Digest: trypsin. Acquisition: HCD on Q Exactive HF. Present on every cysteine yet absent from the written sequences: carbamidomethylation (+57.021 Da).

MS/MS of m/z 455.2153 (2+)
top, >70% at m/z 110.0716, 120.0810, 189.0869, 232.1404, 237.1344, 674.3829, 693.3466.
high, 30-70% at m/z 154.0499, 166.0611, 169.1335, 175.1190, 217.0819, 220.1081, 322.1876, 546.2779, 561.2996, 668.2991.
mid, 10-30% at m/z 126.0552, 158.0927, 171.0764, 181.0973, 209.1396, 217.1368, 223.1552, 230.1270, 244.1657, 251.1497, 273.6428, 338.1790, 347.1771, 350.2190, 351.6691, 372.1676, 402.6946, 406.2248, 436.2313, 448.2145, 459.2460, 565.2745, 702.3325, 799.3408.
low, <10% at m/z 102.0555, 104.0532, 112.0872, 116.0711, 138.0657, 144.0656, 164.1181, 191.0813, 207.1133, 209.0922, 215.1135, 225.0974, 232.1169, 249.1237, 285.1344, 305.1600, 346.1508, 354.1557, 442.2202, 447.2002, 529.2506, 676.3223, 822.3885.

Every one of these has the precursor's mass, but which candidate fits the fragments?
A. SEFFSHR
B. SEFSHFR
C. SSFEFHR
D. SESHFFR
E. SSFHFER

It is B, SEFSHFR. The b and y ions that match come to 7 for A, 9 for B, 3 for C, 6 for D and 2 for E.

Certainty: confident, 99%
Assignments:
y1	175.1190
y2	322.1876
y3	459.2460
y4	546.2779
y4++	273.6428
y5	693.3466
y5++	347.1771
y6	822.3885
b2	217.0819
y1-NH3	158.0927
y2-NH3	305.1600
y3-NH3	442.2202
y4-NH3	529.2506
y5-NH3	676.3223
y6-H2O++	402.6946
a2	189.0869
FSH-H2O internal	354.1557
FSH internal	372.1676
Imm-E	102.0555
Imm-H	110.0716
Imm-R-NH3	112.0872
Imm-F	120.0810
Apparently also in the isolation window: VHILTDGR (2+), giving y2 232.1404, b2 237.1344, b3 350.2190, y4 448.2145, y5 561.2996, y6 674.3829